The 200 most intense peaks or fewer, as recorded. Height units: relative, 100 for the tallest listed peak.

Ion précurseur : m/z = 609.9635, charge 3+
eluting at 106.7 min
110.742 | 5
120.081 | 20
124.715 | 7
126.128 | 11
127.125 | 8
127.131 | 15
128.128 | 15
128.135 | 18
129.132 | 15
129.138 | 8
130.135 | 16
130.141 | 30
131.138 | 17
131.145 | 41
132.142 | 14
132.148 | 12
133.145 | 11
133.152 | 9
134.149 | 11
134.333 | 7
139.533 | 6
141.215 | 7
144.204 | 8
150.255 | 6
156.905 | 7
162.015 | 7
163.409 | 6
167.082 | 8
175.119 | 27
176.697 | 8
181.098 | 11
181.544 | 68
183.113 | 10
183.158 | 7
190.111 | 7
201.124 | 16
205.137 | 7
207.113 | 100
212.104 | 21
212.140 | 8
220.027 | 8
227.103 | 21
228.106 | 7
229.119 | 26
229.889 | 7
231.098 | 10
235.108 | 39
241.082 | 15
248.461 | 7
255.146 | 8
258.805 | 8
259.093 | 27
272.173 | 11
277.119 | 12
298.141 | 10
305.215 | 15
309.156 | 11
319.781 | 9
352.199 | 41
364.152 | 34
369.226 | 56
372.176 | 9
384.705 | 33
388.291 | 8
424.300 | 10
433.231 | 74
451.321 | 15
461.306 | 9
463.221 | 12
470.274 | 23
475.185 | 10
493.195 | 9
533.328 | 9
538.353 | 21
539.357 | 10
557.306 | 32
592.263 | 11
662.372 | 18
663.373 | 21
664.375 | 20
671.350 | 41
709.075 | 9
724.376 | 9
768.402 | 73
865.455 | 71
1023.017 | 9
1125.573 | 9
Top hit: SFEVEEIEPPNSTPPR (0.99)
Formula: C80H122N20O29 | Intensity explained: 71% | Cleavages seen: 12 of 15 | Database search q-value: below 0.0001 | Protein: Septin-9 (Septin9, Q80UG5) | Organism: Mus musculus
Ions assigned: imm F (120.081); tag reporter (126.128); tag reporter (127.125); tag reporter (127.131); tag reporter (128.128); tag reporter (128.135); tag reporter (129.132); tag reporter (129.138); tag reporter (130.135); tag reporter (130.141); tag reporter (131.138); tag reporter (131.145); tag reporter (132.142); tag reporter (132.148); tag reporter (133.145); tag reporter (133.152); tag reporter (134.149); y1 (175.119); int EV-CO (201.124); a2 (207.113); int PN (212.104); int EP (227.103); int EP isotope (228.106); int EV (229.119); int EE-CO (231.098); b2 (235.108); int EE-H2O (241.082); y2-NH3 (255.146); int EE (259.093); y2 (272.173); int FE (277.119); int PPN (309.156); y3-NH3 (352.199); b3 (364.152); y3 (369.226); int EEI (372.176); y7++ (384.705); y8++ (433.231); b4 (463.221); y4 (470.274); y5 (557.306); b5 (592.263); y6 (671.350); y7 (768.402); y8 (865.455)

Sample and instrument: The sample was prepared from Mus musculus. Conditions of this sample: strain: Ts65Dn x B6C3F1 offspring; material: cerebral cortex synaptic fraction; extract: Triton-insoluble synaptic fraction. Digestion enzyme: trypsin. Spectrometer: Orbitrap Fusion.